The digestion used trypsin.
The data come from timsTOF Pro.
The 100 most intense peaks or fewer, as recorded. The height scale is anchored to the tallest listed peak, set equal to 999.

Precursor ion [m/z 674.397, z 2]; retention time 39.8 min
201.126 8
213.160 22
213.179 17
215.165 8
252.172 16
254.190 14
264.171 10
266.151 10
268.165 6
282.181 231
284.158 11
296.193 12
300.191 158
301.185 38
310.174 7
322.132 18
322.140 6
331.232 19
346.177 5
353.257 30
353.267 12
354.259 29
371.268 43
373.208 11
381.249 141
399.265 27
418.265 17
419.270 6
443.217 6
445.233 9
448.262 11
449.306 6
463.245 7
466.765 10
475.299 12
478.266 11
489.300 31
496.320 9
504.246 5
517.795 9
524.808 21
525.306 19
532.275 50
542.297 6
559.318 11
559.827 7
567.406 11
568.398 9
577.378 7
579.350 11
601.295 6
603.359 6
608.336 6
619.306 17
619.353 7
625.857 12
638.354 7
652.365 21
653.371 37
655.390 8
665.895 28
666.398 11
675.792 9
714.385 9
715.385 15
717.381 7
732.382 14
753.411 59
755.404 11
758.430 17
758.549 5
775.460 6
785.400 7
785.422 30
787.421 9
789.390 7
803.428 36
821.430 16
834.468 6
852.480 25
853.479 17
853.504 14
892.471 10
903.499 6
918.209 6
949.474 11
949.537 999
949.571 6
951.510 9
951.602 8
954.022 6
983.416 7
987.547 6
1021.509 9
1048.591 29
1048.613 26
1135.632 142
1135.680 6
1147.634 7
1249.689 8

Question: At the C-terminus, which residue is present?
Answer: Lysine, symbol K.

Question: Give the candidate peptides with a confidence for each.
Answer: VLSVPVTYASLAK (99%)

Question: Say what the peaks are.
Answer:
mz,ion
201.126,y2-NH3
213.160,b2
266.151,int SVP-H2O
282.181,b3-H2O
284.158,int SVP
300.191,b3
322.140,int YAS
331.232,y3
371.268,a4
381.249,b4-H2O
399.265,b4
418.265,y4
419.270,y4 isotope
489.300,y5
496.320,b5
524.808,y10^2
525.306,y10^2 isotope
532.275,int PVTYA
559.318,y11-H2O^2
577.378,b6-H2O
619.306,int PVTYAS
652.365,y6
753.411,y7
834.468,y8-H2O
852.480,y8
853.479,y8 isotope
949.537,y9
1048.613,y10
1135.632,y11

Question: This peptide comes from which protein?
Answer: Hypothetical glycine betaine/L-proline ABC transporter, periplasmic glycine betaine-binding protein (BruAb1_1566, Q57BU2), residues 72 to 84.

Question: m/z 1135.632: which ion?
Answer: m/z: 1135.632 | Ion: y11 | Description: the last 11 residues (SVPVTYASLAK), charge 1+